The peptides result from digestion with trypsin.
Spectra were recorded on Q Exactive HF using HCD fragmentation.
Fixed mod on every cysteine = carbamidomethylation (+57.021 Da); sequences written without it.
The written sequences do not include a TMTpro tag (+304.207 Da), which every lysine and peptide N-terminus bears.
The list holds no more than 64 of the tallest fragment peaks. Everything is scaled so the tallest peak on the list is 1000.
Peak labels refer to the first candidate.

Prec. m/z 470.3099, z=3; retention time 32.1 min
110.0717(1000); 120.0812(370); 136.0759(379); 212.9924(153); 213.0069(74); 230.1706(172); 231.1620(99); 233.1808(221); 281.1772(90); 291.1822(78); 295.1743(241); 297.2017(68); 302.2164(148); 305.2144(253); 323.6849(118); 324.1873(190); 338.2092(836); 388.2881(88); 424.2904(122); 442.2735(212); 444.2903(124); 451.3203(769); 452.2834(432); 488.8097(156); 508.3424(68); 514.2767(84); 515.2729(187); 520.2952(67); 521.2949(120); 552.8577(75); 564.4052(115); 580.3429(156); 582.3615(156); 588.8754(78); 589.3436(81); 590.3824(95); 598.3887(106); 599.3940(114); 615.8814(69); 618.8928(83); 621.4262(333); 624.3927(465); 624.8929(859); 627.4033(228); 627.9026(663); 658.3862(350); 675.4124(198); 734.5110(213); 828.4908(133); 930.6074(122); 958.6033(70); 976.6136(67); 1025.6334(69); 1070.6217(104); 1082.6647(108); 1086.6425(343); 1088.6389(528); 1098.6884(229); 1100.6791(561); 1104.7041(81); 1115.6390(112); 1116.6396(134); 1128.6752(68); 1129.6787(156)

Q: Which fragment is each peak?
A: {"451.32": "y1 +K", "564.41": "y2 +L", "621.43": "y3 +G", "734.51": "y4 +I", "231.16": "b1^2 +R", "675.41": "b3 +VD", "338.21": "b3^2", "958.60": "b6 +IGL", "658.39": "b3-NH3", "828.49": "b5-NH3", "930.61": "a6", "305.21": "intact tag"}

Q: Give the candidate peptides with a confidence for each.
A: RVDIGLK, 99%

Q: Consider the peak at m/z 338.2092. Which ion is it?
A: That's b3^2 at m/z 338.2092, in other words the first 3 residues (RVD), charge 2+.

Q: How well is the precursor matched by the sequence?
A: Error in ppm: +1.4 (calculated m/z 470.3092).

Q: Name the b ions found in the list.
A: b1, b3 and b6.